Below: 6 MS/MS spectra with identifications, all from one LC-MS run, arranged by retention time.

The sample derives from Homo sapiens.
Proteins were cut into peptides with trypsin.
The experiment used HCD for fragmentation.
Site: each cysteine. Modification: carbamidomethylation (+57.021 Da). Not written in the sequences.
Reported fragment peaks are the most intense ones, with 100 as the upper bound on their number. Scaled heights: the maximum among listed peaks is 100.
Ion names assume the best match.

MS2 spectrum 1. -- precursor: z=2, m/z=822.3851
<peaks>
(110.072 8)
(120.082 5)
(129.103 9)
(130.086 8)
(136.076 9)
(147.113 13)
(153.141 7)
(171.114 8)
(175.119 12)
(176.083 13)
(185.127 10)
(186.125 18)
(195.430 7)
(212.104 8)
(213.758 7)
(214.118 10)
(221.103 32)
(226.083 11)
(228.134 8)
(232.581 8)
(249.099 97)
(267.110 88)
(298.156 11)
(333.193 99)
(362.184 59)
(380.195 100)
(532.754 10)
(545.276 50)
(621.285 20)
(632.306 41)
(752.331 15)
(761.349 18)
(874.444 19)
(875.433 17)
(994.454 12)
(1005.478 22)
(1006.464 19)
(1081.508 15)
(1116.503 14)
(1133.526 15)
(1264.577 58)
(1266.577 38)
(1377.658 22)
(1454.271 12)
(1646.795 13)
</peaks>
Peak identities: 147.113 (y1 +K); 333.193 (y2 +W); 545.276 (y4 +PD); 632.306 (y5 +S); 761.349 (y6 +Q(deam)); 1005.478 (y8 +ML); 1133.526 (y9 +Q); 1264.577 (y10 +M); 1377.658 (y11 +I); 267.110 (b2 +EH); 380.195 (b3 +I); 129.103 (y1-18); 130.086 (y1-17); 1116.503 (y9-17); 249.099 (b2-18); 362.184 (b3-18); 621.285 (b5-18); 752.331 (b6-18); 994.454 (b8-18); 110.072 (imm(H))
Possible peptides: {"EHIMQMLQ(deam)SPDWK": 0.99}
PTMs: deamidation on Q8

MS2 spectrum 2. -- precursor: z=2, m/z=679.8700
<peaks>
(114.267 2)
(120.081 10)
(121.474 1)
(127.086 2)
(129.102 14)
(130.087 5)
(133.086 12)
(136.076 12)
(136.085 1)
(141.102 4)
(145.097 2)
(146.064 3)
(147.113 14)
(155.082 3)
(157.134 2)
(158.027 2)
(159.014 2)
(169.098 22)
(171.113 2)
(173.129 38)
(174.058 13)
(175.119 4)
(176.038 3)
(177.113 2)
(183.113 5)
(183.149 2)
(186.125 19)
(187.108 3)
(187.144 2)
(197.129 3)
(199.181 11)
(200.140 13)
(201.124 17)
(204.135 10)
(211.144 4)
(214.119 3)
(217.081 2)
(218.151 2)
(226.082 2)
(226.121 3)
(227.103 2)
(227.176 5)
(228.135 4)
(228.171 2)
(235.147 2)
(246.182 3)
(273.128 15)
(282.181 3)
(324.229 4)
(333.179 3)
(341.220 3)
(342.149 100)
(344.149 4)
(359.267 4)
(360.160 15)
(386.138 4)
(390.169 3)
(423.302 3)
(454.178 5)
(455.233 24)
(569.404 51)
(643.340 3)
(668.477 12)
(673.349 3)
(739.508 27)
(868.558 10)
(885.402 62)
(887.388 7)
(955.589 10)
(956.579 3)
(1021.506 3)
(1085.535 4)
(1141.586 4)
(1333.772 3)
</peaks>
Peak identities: 147.113 (y1 +K); 246.182 (y2 +V); 359.267 (y3 +L); 569.404 (y5 +PL); 668.477 (y6 +V); 739.508 (y7 +A); 868.558 (y8 +E); 955.589 (y9 +S); 887.388 (b8); 129.102 (y1-18); 130.087 (y1-17); 228.171 (y2-18); 226.121 (b2-18); 324.229 (int. PLL)
Possible peptides: {"(carb)-SLCSEAVPLLVK": 0.99}
PTMs: carbamylation on the N-terminus

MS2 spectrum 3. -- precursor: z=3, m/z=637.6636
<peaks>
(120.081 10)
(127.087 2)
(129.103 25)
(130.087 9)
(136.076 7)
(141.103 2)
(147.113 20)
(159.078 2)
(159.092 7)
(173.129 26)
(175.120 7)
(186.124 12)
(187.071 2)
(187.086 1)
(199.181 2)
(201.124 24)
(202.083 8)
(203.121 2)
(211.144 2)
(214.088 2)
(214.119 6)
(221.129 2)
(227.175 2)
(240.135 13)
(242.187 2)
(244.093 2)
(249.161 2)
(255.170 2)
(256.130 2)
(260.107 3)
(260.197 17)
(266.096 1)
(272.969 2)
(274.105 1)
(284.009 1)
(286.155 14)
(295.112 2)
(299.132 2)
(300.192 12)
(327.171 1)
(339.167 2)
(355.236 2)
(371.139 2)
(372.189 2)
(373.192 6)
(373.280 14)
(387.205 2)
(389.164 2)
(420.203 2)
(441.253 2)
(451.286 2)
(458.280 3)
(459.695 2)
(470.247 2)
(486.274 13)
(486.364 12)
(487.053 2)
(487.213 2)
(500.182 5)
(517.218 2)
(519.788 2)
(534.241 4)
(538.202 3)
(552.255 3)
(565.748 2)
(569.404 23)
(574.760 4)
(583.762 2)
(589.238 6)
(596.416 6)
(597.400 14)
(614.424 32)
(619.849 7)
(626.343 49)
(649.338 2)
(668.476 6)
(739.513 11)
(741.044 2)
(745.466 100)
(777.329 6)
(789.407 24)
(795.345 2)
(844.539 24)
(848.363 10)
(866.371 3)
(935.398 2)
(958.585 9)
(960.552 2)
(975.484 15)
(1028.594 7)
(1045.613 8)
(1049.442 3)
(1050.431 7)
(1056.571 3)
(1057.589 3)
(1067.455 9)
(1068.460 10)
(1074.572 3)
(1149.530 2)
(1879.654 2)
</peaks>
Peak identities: 147.113 (y1 +K); 260.197 (y2 +L); 373.280 (y3 +L); 486.364 (y4 +L); 614.424 (y5 +Q); 745.466 (y6 +M); 844.539 (y7 +V); 958.585 (y8 +N); 1045.613 (y9 +S); 552.255 (b4); 795.345 (b6 +QD); 866.371 (b7 +A); 1067.455 (b9 +SN); 583.762 (b10(2+) +V); 129.103 (y1-18); 130.087 (y1-17); 242.187 (y2-18); 597.400 (y5-17); 1028.594 (y9-17); 240.135 (b2-18); 387.205 (b3-18); 534.241 (b4-18); 777.329 (b6-18); 389.164 (b6-18(2+)); 848.363 (b7-18); 935.398 (b8-18); 1049.442 (b9-18); 1050.431 (b9-17); 574.760 (b10-18(2+)); 159.078 (int. AS); 186.124 (int. NV-28); 187.071 (int. DA); 199.181 (int. LL-28); 202.083 (int. SN); 214.119 (int. NV); 227.175 (int. LL); 244.093 (int. QD); 260.107 (int. MQ); 274.105 (int. DAS); 295.112 (int. FM(ox)); 355.236 (int. QLL); 372.189 (int. ASNV); 373.192 (int. MQL); 120.081 (imm(F)); 1068.460 (b9 isotope)
Possible peptides: {"EKFM(ox)QDASNVMQLLLK": 0.99}
PTMs: oxidation on M4
Likely also present: SIVWYPPWAR (2+, m/z 637.84): 175.120 (y1); 201.124 (b2); 300.192 (b3); 486.274 (b4); 626.343 (y5); 649.338 (b5); 789.407 (y6); 975.484 (y7)

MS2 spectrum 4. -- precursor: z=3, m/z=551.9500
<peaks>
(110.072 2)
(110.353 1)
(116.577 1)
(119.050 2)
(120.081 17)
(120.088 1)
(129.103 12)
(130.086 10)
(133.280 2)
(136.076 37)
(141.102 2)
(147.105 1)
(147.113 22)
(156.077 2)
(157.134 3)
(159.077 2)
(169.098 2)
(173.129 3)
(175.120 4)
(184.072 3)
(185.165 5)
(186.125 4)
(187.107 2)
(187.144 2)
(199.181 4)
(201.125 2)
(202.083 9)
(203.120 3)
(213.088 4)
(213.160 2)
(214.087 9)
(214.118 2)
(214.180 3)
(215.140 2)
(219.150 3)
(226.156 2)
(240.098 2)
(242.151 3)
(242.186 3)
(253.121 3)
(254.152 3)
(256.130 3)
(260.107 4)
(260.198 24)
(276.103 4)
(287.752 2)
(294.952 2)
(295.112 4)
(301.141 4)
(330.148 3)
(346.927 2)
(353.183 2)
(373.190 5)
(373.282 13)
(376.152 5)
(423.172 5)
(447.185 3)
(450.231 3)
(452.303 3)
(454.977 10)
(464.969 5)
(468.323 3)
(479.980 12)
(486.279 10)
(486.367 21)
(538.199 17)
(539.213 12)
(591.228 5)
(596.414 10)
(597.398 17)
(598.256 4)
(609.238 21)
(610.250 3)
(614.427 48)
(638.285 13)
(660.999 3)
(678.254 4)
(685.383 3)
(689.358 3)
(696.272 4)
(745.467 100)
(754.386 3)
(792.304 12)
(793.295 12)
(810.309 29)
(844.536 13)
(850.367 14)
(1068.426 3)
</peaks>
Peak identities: 147.113 (y1 +K); 260.198 (y2 +L); 373.282 (y3 +L); 187.144 (y3(2+)); 486.367 (y4 +L); 614.427 (y5 +Q); 745.467 (y6 +M); 844.536 (y7 +V); 295.112 (b2 +FM(ox)); 423.172 (b3 +Q); 538.199 (b4 +D); 609.238 (b5 +A); 696.272 (b6 +S); 810.309 (b7 +N); 129.103 (y1-18); 130.086 (y1-17); 242.186 (y2-18); 597.398 (y5-17); 591.228 (b5-18); 678.254 (b6-18); 792.304 (b7-18); 159.077 (int. AS); 184.072 (int. SN-18); 186.125 (int. NV-28); 202.083 (int. SN); 214.118 (int. NV); 242.151 (int. QL); 260.107 (int. MQ); 276.103 (int. M(ox)Q); 373.190 (int. MQL); 468.323 (int. QLLL); 486.279 (int. MQLL); 120.081 (imm(F))
Possible peptides: {"FM(ox)QDASNVMQLLLK": 0.99}
PTMs: oxidation on M2

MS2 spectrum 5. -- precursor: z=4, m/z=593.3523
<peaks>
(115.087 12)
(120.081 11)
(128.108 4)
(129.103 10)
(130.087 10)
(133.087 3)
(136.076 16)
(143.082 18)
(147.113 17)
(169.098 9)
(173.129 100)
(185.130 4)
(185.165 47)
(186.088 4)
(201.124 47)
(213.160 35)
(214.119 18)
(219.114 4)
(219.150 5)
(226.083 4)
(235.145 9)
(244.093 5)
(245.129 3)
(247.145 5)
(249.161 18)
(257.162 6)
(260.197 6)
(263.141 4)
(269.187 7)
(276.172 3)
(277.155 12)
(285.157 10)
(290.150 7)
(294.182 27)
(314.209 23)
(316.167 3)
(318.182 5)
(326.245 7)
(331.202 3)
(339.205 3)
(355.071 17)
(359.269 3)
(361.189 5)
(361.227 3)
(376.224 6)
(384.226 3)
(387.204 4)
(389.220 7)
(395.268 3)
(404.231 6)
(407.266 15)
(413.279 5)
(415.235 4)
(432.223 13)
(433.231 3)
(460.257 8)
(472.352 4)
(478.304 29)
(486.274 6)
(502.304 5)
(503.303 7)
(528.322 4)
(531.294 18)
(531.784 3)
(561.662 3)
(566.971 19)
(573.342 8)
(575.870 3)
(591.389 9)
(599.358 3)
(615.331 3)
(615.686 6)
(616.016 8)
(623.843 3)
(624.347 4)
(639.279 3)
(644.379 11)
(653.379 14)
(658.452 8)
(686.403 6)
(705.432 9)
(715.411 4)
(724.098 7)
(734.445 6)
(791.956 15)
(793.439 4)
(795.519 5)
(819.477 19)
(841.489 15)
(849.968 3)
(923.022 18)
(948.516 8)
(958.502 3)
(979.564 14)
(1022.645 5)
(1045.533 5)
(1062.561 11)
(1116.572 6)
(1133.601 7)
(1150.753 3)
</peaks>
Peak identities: 147.113 (y1 +K); 260.197 (y2 +I); 359.269 (y3 +V); 472.352 (y4 +L); 658.452 (y6 +SV); 795.519 (y7 +H); 1022.645 (y9 +NL); 575.870 (y10(2+) +K); 734.445 (y13(2+) +SMV); 791.956 (y14(2+) +D); 841.489 (y15(2+) +V); 923.022 (y16(2+) +Y); 615.686 (y16(3+)); 979.564 (y17(2+) +L); 653.379 (y17(3+)); 686.403 (y18(3+) +V); 724.098 (y19(3+) +L); 201.124 (b2 +SL); 314.209 (b3 +L); 413.279 (b4 +V); 129.103 (y1-18); 130.087 (y1-17); 395.268 (b4-18); 173.129 (a2); 326.245 (int. LLV); 376.224 (int. VLY); 136.076 (imm(Y)); 616.016 (y16(3+) isotope)
Possible peptides: {"SLLVLYVDSMVKNLHSVLVIK": 0.99}
PTMs: none
Likely also present: AAAAFVLANENNIALFK (3+, m/z 592.99): 143.082 (b2); 214.119 (b3); 285.157 (b4); 294.182 (y2); 407.266 (y3); 432.223 (b5); 478.304 (y4); 531.294 (b6); 591.389 (y5); 644.379 (b7); 705.432 (y6); 715.411 (b8); 819.477 (y7); 948.516 (y8); 958.502 (b10); 1062.561 (y9); 1133.601 (y10)

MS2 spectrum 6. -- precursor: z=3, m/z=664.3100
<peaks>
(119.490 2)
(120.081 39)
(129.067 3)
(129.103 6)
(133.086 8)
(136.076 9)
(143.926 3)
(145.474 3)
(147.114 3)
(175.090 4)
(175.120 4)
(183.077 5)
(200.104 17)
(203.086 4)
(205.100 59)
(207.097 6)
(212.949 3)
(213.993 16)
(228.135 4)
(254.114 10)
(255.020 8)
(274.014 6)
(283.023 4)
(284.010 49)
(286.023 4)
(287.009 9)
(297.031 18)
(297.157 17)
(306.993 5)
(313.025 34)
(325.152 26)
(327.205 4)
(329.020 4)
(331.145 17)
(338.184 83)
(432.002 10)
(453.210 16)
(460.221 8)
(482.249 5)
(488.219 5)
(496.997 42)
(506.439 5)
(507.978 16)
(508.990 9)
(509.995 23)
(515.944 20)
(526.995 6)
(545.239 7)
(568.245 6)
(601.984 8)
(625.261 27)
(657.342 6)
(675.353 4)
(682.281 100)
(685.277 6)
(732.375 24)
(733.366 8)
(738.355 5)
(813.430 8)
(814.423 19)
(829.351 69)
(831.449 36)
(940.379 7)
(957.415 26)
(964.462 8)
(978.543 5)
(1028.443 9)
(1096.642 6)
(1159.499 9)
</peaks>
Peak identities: 175.120 (y1 +R); 338.184 (y2 +Y); 453.210 (y3 +D); 568.245 (y4 +D); 625.261 (y5 +G); 682.281 (y6 +G); 829.351 (y7 +F); 957.415 (y8 +Q); 1028.443 (y9 +A); 1159.499 (y10 +M); 200.104 (b2 +QA); 675.353 (b7); 732.375 (b8 +G); 831.449 (b9 +V); 940.379 (y8-17); 183.077 (b2-17); 254.114 (b3-17); 325.152 (b4-17); 488.219 (b5-17); 545.239 (b6-17); 657.342 (b7-18); 813.430 (b9-18); 814.423 (b9-17); 175.090 (int. MA-28); 203.086 (int. MA); 205.100 (int. FG); 228.135 (int. GLG); 327.205 (int. GLGV); 331.145 (int. MAQ); 120.081 (imm(F)); 136.076 (imm(Y))
Possible peptides: {"QAAAYGLGVMAQFGGDDYR as its M+1 isotope": 0.90}
PTMs: none